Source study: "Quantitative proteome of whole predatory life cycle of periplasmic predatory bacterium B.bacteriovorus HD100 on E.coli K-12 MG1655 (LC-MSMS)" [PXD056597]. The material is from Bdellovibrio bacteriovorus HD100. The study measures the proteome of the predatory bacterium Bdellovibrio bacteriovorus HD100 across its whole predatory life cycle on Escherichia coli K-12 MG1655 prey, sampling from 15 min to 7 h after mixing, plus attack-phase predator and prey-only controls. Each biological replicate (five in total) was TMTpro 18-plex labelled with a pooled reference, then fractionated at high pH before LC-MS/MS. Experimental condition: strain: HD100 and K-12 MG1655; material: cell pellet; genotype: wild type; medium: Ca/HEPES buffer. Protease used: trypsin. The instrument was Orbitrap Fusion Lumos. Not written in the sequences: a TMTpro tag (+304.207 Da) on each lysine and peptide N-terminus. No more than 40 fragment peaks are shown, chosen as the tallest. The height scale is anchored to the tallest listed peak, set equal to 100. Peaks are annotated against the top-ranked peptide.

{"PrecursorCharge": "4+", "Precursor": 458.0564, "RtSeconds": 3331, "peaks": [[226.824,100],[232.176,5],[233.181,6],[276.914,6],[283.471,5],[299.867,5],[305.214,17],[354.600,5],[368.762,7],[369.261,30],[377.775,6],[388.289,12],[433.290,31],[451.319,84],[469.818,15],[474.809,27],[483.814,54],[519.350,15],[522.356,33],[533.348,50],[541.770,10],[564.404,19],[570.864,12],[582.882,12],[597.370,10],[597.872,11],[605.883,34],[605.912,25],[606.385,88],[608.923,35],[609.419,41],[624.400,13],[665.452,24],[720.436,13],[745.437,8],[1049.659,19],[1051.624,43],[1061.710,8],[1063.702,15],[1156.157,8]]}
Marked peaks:
  451.319 y1 +K
  564.404 y2 +I
  665.452 y3 +T
  369.261 b1++ +K
  433.290 b2++ +Q
  483.814 b3++ +T
  533.348 b4++ +V
  582.882 b5++ +V
  474.809 b3-H2O++
  624.400 b6-H2O++
  305.214 tag ion
Likeliest peptide: KQTVVTIK
Match confidence: 0.99
Modified residues: only the fixed ones; Theoretical neutral mass: 1828.1968 Da; Precursor error: -0.1 ppm; Explained intensity: 38%; Bond coverage: 7 of 7; Precursor neutral mass: 1828.196 Da; Residues the ladder does not order: none